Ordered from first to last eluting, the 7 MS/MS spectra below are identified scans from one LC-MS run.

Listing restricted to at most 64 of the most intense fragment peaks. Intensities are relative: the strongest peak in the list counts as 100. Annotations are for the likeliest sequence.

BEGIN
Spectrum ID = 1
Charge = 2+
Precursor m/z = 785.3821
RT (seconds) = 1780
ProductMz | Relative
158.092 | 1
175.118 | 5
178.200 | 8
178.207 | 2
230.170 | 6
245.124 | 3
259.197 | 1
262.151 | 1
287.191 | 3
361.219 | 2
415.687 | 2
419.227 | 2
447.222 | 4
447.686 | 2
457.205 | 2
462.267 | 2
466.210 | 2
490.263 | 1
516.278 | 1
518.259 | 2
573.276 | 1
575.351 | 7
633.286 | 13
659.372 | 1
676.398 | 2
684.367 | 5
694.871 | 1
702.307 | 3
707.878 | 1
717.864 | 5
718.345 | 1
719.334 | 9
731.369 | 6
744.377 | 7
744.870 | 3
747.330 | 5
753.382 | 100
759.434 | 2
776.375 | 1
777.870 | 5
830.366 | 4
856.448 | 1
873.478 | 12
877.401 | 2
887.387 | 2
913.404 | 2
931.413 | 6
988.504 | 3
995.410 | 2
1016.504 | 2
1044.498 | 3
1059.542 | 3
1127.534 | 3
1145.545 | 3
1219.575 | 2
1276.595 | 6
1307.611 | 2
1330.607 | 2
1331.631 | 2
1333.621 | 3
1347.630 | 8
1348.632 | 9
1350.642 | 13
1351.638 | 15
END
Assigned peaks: y1-NH3 at 158.09 | y1 at 175.12 | cleaved tag at 230.17 | y2-NH3 at 245.12 | a1 at 259.20 | y2 at 262.15 | b1 at 287.19 | y3 at 361.22 | a2 at 419.23 | b2 at 447.22 | y4 at 462.27 | a3 at 490.26 | b3 at 518.26 | y5 at 575.35 | b4 at 633.29 | y6-NH3 at 659.37 | y6 at 676.40 | a5 at 719.33 | b5 at 747.33 | p-CH4SO²⁺ at 753.38 | y7-CH4SO at 759.43 | p-H2O²⁺ at 776.38 | b6-CH4SO at 830.37 | y8-CH4SO at 873.48 | b7-CH4SO at 931.41 | y9-CH4SO at 988.50 | b7 at 995.41 | b8-CH4SO at 1044.50 | y10-CH4SO at 1059.54 | b9-CH4SO at 1145.55 | y11-CH4SO at 1219.58
Possible sequences:
- [TMT6plex]-GC[Carbamidomethyl]ADNM[Oxidation]TLTVSR, very strong

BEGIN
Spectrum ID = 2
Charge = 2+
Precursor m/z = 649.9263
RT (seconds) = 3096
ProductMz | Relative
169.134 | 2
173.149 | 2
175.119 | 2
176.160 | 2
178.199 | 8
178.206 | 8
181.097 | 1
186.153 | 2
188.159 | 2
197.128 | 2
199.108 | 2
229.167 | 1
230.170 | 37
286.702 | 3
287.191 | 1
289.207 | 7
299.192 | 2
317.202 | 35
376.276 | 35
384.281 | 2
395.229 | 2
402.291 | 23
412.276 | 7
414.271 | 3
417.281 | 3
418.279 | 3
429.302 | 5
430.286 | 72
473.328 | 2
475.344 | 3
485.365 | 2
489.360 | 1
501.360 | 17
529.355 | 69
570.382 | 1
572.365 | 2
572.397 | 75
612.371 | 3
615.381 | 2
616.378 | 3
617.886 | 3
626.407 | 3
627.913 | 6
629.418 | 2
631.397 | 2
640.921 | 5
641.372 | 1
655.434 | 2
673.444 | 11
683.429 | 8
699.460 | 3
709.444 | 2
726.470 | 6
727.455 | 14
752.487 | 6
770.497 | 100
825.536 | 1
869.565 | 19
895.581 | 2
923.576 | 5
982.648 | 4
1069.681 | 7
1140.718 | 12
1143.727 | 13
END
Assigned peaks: internal-VP-CO at 169.13 | internal-PT-H2O at 181.10 | internal-VP at 197.13 | internal-PT at 199.11 | cleaved tag at 230.17 | a1 at 289.21 | b1 at 317.20 | y1 at 376.28 | internal-VPTP at 395.23 | a2 at 402.29 | b2-H2O at 412.28 | b2 at 430.29 | y2 at 475.34 | a3 at 501.36 | b3 at 529.36 | y3 at 572.40 | b4 at 626.41 | p-H2O²⁺ at 640.92 | y4-H2O at 655.43 | y4 at 673.44 | a5 at 699.46 | b5-H2O at 709.44 | b5 at 727.46 | y5-H2O at 752.49 | y5 at 770.50 | y6 at 869.57 | a7 at 895.58 | b7 at 923.58 | y7 at 982.65
Possible sequences:
- [TMT6plex]-SIVPTPVK[TMT6plex], very strong

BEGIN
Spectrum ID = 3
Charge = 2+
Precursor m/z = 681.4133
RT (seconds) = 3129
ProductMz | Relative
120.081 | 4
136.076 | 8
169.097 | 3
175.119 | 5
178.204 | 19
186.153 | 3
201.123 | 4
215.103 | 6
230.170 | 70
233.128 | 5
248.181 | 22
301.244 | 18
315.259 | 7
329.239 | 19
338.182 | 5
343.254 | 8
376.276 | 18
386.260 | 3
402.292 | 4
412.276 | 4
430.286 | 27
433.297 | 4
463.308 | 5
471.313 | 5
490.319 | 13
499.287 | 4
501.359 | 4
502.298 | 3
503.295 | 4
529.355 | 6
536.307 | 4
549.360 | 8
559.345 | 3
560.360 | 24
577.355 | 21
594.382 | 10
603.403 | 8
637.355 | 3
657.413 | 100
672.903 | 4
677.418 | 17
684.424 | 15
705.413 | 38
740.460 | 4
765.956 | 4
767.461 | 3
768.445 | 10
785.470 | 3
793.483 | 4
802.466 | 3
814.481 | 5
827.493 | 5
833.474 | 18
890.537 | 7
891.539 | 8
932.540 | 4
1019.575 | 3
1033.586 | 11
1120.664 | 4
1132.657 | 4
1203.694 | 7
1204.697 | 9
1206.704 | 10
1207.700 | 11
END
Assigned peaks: Imm-F at 120.08 | cleaved tag at 230.17 | a1 at 301.24 | b1 at 329.24 | y1 at 376.28 | a2 at 402.29 | b2-H2O at 412.28 | b2 at 430.29 | y2 at 463.31 | a3 at 549.36 | b3-H2O at 559.35 | y3 at 560.36 | b3 at 577.36 | y4 at 657.41 | p-NH3²⁺ at 672.90 | a4 at 677.42 | b4 at 705.41 | y5-H2O at 767.46 | y5-NH3 at 768.45 | y5 at 785.47 | b5 at 802.47 | y6 at 932.54 | y7 at 1033.59
Possible sequences:
- [TMT6plex]-VTFQPPSK[TMT6plex], very strong

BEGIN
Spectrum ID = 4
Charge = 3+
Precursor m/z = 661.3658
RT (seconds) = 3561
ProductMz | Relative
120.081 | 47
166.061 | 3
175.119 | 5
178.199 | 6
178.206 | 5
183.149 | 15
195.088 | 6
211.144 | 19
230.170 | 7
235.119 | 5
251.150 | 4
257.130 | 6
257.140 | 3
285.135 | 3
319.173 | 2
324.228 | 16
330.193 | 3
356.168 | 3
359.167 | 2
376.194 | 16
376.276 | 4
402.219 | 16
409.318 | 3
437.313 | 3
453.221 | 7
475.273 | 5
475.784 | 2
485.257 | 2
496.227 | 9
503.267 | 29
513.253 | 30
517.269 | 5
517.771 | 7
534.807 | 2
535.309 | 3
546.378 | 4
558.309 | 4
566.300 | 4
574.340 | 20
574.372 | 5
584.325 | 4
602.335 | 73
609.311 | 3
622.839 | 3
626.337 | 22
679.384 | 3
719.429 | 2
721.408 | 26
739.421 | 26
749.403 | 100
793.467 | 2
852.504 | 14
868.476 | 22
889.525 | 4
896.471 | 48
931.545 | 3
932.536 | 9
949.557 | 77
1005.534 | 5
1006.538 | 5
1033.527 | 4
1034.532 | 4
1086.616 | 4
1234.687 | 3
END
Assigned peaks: Imm-F at 120.08 | y1 at 175.12 | internal-PL-CO at 183.15 | internal-HG at 195.09 | internal-PL at 211.14 | cleaved tag at 230.17 | internal-HP at 235.12 | internal-IH at 251.15 | y5²⁺ at 257.13 | internal-FH-CO at 257.14 | internal-FH at 285.14 | y3 at 319.17 | internal-PLL at 324.23 | y4-NH3 at 359.17 | y4 at 376.19 | b2 at 402.22 | internal-PLLI at 437.31 | a3 at 475.27 | b3-H2O at 485.26 | y5-NH3 at 496.23 | b3 at 503.27 | y5 at 513.25 | b7²⁺ at 517.27 | b7²⁺ iso1 at 517.77 | y10-H2O²⁺ at 534.81 | y10-H2O²⁺ iso1 at 535.31 | a4 at 574.34 | internal-PLLIH at 574.37 | b4-H2O at 584.33 | b4 at 602.34 | y6-NH3 at 609.31 | y6 at 626.34 | y7-H2O at 721.41 | y7 at 739.42 | b5 at 749.40 | y8 at 852.50 | a6 at 868.48 | b6 at 896.47 | y9-H2O at 931.55 | y9-NH3 at 932.54 | y9 at 949.56 | a7 at 1005.53 | a7 iso1 at 1006.54 | b7 at 1033.53 | b7 iso1 at 1034.53 | y10 at 1086.62
Possible sequences:
- [TMT6plex]-GDTVFFHPLLIHGSGR, very strong

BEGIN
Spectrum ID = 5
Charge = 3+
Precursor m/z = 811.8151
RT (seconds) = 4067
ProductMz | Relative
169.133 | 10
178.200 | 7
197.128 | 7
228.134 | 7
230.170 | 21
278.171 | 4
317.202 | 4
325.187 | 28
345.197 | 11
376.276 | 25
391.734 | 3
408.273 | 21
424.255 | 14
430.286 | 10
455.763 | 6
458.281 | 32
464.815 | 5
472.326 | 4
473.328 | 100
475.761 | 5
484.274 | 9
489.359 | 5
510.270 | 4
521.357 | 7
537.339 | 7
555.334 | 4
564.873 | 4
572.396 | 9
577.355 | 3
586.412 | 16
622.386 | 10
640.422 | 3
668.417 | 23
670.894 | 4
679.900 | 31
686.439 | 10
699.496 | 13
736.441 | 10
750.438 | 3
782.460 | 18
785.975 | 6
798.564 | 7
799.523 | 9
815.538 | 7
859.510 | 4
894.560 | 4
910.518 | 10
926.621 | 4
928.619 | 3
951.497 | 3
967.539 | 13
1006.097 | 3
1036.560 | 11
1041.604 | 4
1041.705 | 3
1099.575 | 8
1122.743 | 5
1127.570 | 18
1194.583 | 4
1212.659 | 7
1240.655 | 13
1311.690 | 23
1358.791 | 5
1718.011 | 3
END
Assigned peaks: internal-PV-CO at 169.13 | internal-PV at 197.13 | internal-LN at 228.13 | cleaved tag at 230.17 | a1 at 317.20 | internal-PLN at 325.19 | b1 at 345.20 | y1 at 376.28 | internal-PVQV at 424.26 | a2 at 430.29 | b2 at 458.28 | y2 at 473.33 | internal-PLNQG at 510.27 | internal-PVQVI at 537.34 | b3 at 555.33 | y3 at 586.41 | a4 at 640.42 | b4 at 668.42 | y4 at 699.50 | b5 at 782.46 | y5 at 798.56 | b6 at 910.52 | y6 at 926.62 | b7 at 967.54 | a8 at 1099.58 | y8 at 1122.74 | b8 at 1127.57 | a9 at 1212.66 | b9 at 1240.66 | b10 at 1311.69
Possible sequences:
- [TMT6plex]-DIPLNQGC[Carbamidomethyl]LAPVQVIIPK[TMT6plex], very strong

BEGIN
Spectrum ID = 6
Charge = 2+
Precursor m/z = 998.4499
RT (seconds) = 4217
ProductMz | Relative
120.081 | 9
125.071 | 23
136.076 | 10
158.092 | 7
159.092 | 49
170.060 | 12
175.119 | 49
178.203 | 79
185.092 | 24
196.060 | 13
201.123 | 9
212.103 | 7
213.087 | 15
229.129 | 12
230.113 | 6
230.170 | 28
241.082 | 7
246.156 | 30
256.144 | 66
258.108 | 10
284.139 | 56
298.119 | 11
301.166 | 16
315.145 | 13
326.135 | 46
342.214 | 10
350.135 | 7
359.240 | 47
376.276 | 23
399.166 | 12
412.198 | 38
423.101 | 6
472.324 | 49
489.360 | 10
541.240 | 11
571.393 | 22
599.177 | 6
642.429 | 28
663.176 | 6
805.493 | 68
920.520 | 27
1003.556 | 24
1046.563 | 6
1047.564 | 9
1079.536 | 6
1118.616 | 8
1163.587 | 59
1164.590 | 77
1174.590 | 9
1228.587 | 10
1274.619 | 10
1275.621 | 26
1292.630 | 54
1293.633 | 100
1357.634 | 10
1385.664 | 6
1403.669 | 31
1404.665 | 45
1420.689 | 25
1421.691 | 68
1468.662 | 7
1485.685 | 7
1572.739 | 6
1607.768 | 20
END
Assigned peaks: Imm-Y at 136.08 | y1-NH3 at 158.09 | Imm-W at 159.09 | y1 at 175.12 | y2-NH3 at 229.13 | y2 at 246.16 | b3 at 326.14 | y3-NH3 at 342.21 | internal-DYA at 350.14 | y3 at 359.24 | internal-DPW at 399.17 | internal-PWQ at 412.20 | internal-C[Carbamidomethyl]M[Oxidation]D at 423.10 | y4 at 472.32 | internal-PWQE at 541.24 | y5 at 571.39 | y6 at 642.43 | y7 at 805.49 | y8 at 920.52 | y9-CH4SO at 1003.56 | y10-CH4SO at 1163.59 | y10-CH4SO iso1 at 1164.59 | y11-CH4SO at 1292.63 | y12-CH4SO at 1420.69
Possible sequences:
- [Acetyl]-ADPWQEC[Carbamidomethyl]M[Oxidation]DYAVILAR, very strong

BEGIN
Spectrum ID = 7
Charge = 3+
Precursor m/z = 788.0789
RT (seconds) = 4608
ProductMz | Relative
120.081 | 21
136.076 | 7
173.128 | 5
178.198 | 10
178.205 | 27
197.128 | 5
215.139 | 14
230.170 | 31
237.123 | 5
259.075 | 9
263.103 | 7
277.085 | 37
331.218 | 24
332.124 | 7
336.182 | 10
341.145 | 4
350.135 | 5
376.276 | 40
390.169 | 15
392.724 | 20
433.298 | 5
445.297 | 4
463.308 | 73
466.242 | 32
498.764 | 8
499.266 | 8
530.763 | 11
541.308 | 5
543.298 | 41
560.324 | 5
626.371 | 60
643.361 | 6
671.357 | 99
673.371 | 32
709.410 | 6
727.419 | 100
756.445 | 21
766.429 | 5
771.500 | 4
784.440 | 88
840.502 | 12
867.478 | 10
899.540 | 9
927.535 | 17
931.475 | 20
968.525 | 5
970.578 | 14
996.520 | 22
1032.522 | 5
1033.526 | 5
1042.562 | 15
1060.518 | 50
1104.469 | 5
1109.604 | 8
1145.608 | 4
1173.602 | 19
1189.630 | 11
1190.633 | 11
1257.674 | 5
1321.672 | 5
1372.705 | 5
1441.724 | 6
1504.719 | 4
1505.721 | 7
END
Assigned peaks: Imm-F at 120.08 | Imm-Y at 136.08 | internal-IT-H2O at 197.13 | internal-IT at 215.14 | cleaved tag at 230.17 | internal-M[Oxidation]E-H2O at 259.08 | internal-FD at 263.10 | internal-M[Oxidation]E at 277.09 | b1 at 331.22 | internal-FDS-H2O at 332.12 | internal-PDQ at 341.15 | internal-FDS at 350.14 | y1 at 376.28 | internal-IM[Oxidation]E at 390.17 | y2-H2O at 445.30 | y2 at 463.31 | b3 at 543.30 | y3 at 626.37 | a4 at 643.36 | b4 at 671.36 | y4-H2O at 709.41 | y4 at 727.42 | a5 at 756.45 | b5-H2O at 766.43 | b5 at 784.44 | y5 at 840.50 | b6-CH4SO at 867.48 | y6 at 927.54 | b6 at 931.48 | b7-CH4SO at 996.52 | a7 at 1032.52 | a7 iso1 at 1033.53 | y7 at 1042.56 | b7 at 1060.52 | b8-CH4SO at 1109.60 | a8 at 1145.61 | b8 at 1173.60 | y8 at 1189.63 | y8 iso1 at 1190.63 | b11-H2O at 1504.72 | b11-H2O iso1 at 1505.72
Possible sequences:
- [TMT6plex]-TPDQIM[Oxidation]ELFDSITYSK[TMT6plex], very strong

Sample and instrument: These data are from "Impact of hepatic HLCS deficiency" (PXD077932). Sample: Mus musculus. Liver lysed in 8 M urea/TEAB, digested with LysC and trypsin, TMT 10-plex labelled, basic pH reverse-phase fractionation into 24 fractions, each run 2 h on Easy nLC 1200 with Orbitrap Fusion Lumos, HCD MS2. Conditions of this sample: run type: fraction series; material: liver; genotype: Hlcs floxed; time: 24 h fasted; tmt mix: eGFP-injected control and iCre-injected Hlcs liver knockout; fraction: 11. Proteins were cut into peptides with trypsin. The peptide ions were fragmented by HCD; the mass spectrometer was Orbitrap Fusion Lumos.